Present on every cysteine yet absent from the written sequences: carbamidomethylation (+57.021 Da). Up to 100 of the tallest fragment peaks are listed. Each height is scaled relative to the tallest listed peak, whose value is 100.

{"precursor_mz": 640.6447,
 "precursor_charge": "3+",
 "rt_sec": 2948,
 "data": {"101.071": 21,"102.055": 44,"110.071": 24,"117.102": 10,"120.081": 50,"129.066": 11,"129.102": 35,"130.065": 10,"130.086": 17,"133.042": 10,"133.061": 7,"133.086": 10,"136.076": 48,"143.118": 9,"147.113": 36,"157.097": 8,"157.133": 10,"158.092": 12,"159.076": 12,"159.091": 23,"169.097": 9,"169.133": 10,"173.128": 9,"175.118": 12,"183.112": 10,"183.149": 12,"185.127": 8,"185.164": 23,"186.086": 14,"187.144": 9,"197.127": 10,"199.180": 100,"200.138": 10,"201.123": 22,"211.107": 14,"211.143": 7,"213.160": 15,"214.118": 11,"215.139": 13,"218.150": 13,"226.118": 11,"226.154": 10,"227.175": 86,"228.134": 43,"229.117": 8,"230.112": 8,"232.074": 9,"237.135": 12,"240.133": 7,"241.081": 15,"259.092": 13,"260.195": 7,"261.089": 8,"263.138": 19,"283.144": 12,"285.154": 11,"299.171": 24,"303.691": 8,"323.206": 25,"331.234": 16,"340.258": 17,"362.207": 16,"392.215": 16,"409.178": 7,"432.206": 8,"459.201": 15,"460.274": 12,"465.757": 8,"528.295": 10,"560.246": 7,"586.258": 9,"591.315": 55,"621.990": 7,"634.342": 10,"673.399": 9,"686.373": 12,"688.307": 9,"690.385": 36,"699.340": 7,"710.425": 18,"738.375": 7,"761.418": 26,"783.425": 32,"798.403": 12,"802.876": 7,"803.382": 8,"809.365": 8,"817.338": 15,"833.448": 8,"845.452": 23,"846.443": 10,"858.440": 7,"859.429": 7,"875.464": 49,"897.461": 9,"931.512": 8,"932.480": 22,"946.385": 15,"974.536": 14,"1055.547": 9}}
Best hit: VQACTQEEVNAVMELAK (prob. 99%)
PTMs: only the fixed ones | Calculated mass: 1918.9128 Da | Error: -0.3 ppm | Cleavages seen: 14 of 16 | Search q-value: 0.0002 | Measured neutral mass: 1918.912 Da | Residues whose order the peaks leave open: V1-Q2
Peak annotations:
147.113 → y1
218.150 → y2
331.234 → y3
460.274 → y4
591.315 → y5
690.385 → y6
761.418 → y7
875.464 → y8
974.536 → y9
228.134 → b2
299.171 → b3
459.201 → b4
560.246 → b5
688.307 → b6
946.385 → b8
129.102 → y1-H2O
130.086 → y1-NH3
201.123 → y2-NH3
858.440 → y8-NH3
211.107 → b2-NH3
200.138 → a2
285.154 → int(VNA)
101.071 → Q immonium
102.055 → E immonium
133.042 → C(cam) immonium
Further peaks fit a co-eluting peptide: VLQNDIDLLNPPAELEK, charge 3, m/z 641.01; its peaks: b2 213.160, y6 686.373, y7 783.425, b7 798.403, y8 897.461

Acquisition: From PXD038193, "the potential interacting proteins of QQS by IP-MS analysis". The sample material stems from Arabidopsis thaliana. Experimental condition: material: anthers; time: flower stage 12-15; genotype: wild type; extract: anti-FLAG immunoprecipitation. Digest: trypsin. Acquisition details: instrument LTQ, fragmentation HCD.